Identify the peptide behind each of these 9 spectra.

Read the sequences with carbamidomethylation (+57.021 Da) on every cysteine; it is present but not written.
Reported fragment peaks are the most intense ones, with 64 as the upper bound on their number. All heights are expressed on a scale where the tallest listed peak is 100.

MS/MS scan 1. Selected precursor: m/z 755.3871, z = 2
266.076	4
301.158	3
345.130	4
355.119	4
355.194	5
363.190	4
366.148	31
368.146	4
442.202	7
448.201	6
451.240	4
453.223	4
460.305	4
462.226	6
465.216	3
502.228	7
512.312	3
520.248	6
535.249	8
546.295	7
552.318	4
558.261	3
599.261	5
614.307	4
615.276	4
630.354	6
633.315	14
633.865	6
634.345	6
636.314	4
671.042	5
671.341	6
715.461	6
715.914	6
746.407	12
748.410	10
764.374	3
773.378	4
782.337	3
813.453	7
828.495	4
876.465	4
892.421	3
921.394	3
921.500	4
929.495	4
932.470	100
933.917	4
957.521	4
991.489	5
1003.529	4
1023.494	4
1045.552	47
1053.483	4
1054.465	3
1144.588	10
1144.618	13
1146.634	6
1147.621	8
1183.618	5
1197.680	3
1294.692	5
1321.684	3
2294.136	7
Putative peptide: SMFVLGELVETER
Confidence: 90%
Neutral mass: 1508.760 Da
Fragment ions: b3 366.148, b4 465.216, y5 633.315, y6 746.407, b7 764.374, y8 932.470, y9 1045.552, y10 1144.618

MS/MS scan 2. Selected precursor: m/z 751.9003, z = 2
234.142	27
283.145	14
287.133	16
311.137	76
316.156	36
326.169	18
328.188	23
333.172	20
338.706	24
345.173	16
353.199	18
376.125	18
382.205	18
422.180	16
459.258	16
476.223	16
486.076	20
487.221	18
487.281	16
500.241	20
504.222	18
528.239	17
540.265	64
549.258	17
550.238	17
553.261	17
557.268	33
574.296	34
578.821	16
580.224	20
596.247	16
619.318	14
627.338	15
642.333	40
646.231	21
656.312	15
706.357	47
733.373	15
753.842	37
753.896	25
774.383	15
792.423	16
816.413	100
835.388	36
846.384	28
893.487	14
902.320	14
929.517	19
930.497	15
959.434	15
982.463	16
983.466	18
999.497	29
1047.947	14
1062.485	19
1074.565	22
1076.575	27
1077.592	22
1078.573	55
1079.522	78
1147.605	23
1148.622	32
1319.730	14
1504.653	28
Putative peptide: NAGLAFIELVNEGR
Confidence: 90%
Neutral mass: 1501.786 Da
Fragment ions: b6-NH3 557.268, b6 574.296, b8 816.413, b9 929.517, y9 1076.575, y10 1147.605

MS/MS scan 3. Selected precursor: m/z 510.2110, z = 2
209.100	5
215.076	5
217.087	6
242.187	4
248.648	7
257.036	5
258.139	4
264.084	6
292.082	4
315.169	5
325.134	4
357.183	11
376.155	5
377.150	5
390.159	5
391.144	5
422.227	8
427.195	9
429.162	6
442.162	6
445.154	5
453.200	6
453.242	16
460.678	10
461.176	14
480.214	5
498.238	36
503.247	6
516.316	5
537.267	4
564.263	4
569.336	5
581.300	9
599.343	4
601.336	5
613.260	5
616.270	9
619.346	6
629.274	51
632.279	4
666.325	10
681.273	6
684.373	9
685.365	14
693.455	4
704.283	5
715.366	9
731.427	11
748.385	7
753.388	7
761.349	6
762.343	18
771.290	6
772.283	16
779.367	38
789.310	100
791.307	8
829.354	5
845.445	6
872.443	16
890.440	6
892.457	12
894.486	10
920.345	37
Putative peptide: VMCMAHDR
Confidence: 95%
Neutral mass: 1018.407 Da
Fragment ions: b3 391.144, y7++ 460.678, y4 498.238, y5 629.274, y6-H2O 771.290, y6-NH3 772.283, y6 789.310, y7 920.345

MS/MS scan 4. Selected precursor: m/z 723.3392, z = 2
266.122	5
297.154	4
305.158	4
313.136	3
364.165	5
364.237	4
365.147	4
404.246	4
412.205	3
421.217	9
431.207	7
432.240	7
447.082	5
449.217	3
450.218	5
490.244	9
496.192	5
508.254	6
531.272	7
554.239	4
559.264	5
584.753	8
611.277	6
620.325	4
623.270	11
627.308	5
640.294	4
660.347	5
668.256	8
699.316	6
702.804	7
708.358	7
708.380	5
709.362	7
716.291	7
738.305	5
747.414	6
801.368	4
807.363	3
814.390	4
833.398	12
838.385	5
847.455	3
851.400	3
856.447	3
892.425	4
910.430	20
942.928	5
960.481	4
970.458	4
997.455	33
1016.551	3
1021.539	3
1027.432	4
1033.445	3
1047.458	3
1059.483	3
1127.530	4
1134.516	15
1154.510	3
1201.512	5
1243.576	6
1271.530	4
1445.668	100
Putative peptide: [Gln->pyro-Glu]-QLSHSSDLYDAAR
Confidence: 99%
Neutral mass: 1444.664 Da
Fragment ions: y7++ 412.205, a4 421.217, b4-H2O 431.207, b4 449.217, y11++ 611.277, b6 623.270, y6 708.358, b7 738.305, b8 851.400, y8-H2O 892.425, y8 910.430, y9 997.455, y10 1134.516, b12 1271.530, parent 1445.668

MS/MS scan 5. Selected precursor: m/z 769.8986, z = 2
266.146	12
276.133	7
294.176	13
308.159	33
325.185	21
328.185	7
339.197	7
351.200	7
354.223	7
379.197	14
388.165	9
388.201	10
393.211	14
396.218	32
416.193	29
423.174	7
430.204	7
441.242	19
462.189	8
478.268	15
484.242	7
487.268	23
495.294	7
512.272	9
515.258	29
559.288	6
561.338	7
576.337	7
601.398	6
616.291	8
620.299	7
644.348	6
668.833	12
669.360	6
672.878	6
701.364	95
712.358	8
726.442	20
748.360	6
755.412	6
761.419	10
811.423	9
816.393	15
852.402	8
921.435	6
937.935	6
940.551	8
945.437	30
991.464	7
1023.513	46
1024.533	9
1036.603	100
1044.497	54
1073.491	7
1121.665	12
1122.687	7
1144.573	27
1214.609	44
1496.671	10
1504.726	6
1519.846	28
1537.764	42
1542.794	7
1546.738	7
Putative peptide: NPLAVVEDPYFFK
Confidence: 99%
Neutral mass: 1537.783 Da
Fragment ions: y2 294.176, b3-NH3 308.159, b3 325.185, internal VVE 328.185, b4-NH3 379.197, b4 396.218, y3 441.242, b5-NH3 478.268, b5 495.294, y5 701.364, y6 816.393, y7 945.437, y8 1044.497, y10 1214.609

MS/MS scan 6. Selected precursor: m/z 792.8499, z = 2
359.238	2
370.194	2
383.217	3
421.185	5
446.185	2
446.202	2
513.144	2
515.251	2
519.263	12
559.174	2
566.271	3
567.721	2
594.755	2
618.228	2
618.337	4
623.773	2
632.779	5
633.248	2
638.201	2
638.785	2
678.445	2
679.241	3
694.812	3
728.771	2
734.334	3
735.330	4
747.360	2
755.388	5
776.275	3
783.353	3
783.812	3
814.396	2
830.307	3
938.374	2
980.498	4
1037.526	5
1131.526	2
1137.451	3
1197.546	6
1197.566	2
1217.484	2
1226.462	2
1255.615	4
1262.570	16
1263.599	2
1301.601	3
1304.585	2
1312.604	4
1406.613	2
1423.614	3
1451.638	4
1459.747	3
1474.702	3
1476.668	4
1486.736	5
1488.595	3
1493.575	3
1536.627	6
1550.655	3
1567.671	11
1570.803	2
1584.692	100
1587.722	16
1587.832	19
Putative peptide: DGTNCGPQHVCIAR
Confidence: 90%
Neutral mass: 1583.685 Da
Fragment ions: y3 359.238, y4 519.263, y5 618.337, y13++ 735.330, y6 755.388, b8 830.307, y8 980.498, y9 1037.526, y10 1197.566, b11 1226.462, y13-H2O 1451.638, parent 1584.692

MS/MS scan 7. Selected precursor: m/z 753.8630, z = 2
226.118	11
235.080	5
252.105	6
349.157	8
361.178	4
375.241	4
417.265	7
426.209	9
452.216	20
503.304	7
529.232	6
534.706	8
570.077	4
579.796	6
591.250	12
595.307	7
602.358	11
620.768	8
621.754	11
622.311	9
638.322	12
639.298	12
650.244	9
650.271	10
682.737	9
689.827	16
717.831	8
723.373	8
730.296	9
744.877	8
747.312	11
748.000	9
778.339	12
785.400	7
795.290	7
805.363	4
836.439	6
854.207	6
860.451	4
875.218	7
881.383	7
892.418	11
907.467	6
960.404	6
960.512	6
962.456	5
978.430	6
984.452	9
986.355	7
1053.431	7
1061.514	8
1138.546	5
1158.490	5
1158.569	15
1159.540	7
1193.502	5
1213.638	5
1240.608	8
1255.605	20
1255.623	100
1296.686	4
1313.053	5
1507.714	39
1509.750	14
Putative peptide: NHPPVAGAICWER
Confidence: 90%
Neutral mass: 1505.711 Da
Fragment ions: b2-NH3 235.080, b2 252.105, b3 349.157, y10++ 579.796, y4 650.271, y8 962.456, y9 1061.514, y10 1158.569, y11 1255.623

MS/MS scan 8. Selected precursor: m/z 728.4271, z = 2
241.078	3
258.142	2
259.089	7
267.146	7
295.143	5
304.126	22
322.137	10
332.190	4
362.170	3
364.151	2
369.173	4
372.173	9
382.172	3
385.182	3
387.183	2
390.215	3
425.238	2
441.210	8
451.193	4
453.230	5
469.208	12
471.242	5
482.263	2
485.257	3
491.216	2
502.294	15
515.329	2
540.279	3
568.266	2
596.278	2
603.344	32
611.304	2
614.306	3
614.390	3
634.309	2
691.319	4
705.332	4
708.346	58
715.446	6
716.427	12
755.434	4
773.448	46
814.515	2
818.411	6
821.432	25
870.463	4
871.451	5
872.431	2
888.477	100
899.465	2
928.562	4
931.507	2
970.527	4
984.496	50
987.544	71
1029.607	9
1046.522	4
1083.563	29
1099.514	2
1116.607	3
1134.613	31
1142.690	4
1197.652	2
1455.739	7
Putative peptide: DVVLTNVTVVQLR
Confidence: 85%
Alternatives: none of these 15%
Neutral mass: 1454.840 Da
Fragment ions: y4 515.329, y6 715.446, y7 814.515, y8 928.562, y9 1029.607, y10 1142.690

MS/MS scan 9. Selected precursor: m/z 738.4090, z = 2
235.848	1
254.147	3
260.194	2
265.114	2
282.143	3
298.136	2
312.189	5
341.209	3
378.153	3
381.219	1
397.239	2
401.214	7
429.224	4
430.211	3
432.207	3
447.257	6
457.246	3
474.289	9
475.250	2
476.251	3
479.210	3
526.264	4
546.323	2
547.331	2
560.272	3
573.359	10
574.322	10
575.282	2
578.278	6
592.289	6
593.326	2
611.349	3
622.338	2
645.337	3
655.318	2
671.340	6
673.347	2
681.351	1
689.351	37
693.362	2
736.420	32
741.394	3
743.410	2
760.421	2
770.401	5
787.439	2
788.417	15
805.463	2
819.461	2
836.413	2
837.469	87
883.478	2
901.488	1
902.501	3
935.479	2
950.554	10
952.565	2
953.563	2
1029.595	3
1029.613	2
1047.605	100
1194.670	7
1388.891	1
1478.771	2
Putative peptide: [Gln->pyro-Glu]-QGIFPITYVDVLK
Confidence: 99%
Neutral mass: 1474.803 Da
Fragment ions: a3 254.147, y2 260.194, b3-NH3 265.114, b3 282.143, internal PIT 312.189, y4 474.289, internal PITY 475.250, internal TYVD 479.210, b5 526.264, y5 573.359, internal PITYV 574.322, internal PITYVD 689.351, y6 736.420, y7-H2O 819.461, y7 837.469, y8 950.554, y9-H2O 1029.595, y9 1047.605, y10 1194.670

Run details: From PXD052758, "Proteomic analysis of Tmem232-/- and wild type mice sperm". The origin of the sample is Mus musculus. Protease: trypsin. Analysis was carried out on timsTOF Pro. Fragment peaks have been charge-reduced to 1+ wherever their charge could be determined.